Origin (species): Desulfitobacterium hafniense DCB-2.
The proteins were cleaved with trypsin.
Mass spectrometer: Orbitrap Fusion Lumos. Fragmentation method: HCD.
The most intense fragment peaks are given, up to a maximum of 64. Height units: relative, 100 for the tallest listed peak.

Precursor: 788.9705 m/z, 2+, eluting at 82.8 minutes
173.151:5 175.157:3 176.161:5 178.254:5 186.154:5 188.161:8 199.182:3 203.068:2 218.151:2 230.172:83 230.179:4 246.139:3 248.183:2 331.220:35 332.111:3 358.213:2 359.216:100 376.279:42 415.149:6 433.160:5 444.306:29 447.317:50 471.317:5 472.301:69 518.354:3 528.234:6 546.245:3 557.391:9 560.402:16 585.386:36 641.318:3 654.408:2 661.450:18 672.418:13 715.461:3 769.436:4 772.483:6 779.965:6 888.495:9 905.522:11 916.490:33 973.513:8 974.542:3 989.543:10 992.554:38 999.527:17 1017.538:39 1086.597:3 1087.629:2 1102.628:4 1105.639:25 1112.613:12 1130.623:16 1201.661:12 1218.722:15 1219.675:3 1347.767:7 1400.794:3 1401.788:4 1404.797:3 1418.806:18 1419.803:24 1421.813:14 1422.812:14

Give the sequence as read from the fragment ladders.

Since the precursor at m/z 788.9705 has charge 2+, its neutral mass is 1575.926 Da.

The y series goes from the C-terminus, and its starting value is water plus a proton (19.018):
y1 376.279: +357.261 = K(+229.16)
y2 447.317: +71.038 = A
y3 560.402: +113.085 = L/I
y4 661.450: +101.048 = T
y6 905.522: +244.072 = a gap consistent with D + E, or M(+15.99) + P
y7 992.554: +87.032 = S
y8 1105.639: +113.085 = L/I
y9 1218.722: +113.083 = L/I
Spacing between the final y ion and MH+: 358.21 = E with the terminal +229.16

b series, read from the N-terminus, starting from a proton (1.007):
b1 359.216: +358.209 = E with the terminal +229.16
b2 472.301: +113.085 = L/I
b3 585.386: +113.085 = L/I
b4 672.418: +87.032 = S
b6 916.490: +244.072 = a gap consistent with D + E, or M(+15.99) + P
b7 1017.538: +101.048 = T
b8 1130.623: +113.085 = L/I
b9 1201.661: +71.038 = A
The whole peptide (MH+ - H2O) lies 357.26 above the last b ion, matching K(+229.16)

Partial sequence: [TMT6plex]-ELLS[244.072]TLAK[TMT6plex]. L = Leu or Ile.

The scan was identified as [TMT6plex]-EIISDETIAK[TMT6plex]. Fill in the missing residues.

244.072: DE, 244.070 by calculation
Whole peptide: calculated 1575.913 Da, measured 1575.926.

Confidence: confident, 99%
Fragment matches:
| m/z | ion |
|---|---|
| 203.07 | int SD |
| 230.17 | whole tag |
| 331.22 | a1 |
| 332.11 | int SDE |
| 359.22 | b1 |
| 376.28 | y1 |
| 433.16 | int SDET |
| 444.31 | a2 |
| 447.32 | y2 |
| 472.30 | b2 |
| 557.39 | a3 |
| 560.40 | y3 |
| 585.39 | b3 |
| 654.41 | b4-H2O |
| 661.45 | y4 |
| 672.42 | b4 |
| 769.44 | b5-H2O |
| 772.48 | y5-H2O |
| 779.97 | parent-H2O++ |
| 888.50 | y6-NH3 |
| 905.52 | y6 |
| 916.49 | b6 |
| 974.54 | y7-H2O |
| 989.54 | a7 |
| 992.55 | y7 |
| 999.53 | b7-H2O |
| 1017.54 | b7 |
| 1087.63 | y8-H2O |
| 1102.63 | a8 |
| 1105.64 | y8 |
| 1112.61 | b8-H2O |
| 1130.62 | b8 |
| 1201.66 | b9 |
| 1218.72 | y9 |